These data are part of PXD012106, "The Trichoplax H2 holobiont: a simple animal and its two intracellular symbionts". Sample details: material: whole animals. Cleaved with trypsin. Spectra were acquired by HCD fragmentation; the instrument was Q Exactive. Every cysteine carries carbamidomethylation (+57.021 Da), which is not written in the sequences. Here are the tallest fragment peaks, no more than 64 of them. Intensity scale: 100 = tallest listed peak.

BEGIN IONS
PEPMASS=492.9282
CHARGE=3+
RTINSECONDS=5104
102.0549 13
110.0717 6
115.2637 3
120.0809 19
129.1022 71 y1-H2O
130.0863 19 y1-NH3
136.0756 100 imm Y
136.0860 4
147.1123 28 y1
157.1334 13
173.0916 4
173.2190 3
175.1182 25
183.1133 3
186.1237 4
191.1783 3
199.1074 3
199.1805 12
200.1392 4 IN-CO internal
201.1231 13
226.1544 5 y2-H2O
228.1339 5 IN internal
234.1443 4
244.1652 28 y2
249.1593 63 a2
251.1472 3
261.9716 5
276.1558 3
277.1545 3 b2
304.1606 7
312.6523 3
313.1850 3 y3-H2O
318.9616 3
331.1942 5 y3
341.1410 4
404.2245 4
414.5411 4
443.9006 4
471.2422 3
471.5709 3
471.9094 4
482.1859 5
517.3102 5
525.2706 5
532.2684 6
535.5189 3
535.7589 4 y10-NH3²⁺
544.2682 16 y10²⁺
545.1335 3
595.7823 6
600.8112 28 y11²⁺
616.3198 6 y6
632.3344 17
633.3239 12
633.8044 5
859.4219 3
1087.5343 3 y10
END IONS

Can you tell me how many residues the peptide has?
Residue count: 13.

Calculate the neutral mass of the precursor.
The value is 1475.763 Da, the product of (m/z − 1.00728) and 3.

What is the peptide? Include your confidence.
1. YIINNDKDAVSPK: 0.99

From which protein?
Uncharacterized protein (TRIADDRAFT_64174, B3S578, Trichoplax adhaerens), residues 316 to 328.

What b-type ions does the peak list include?
b2.

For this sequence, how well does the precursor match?
Theory gives m/z 492.9279; the error is then +0.5 ppm.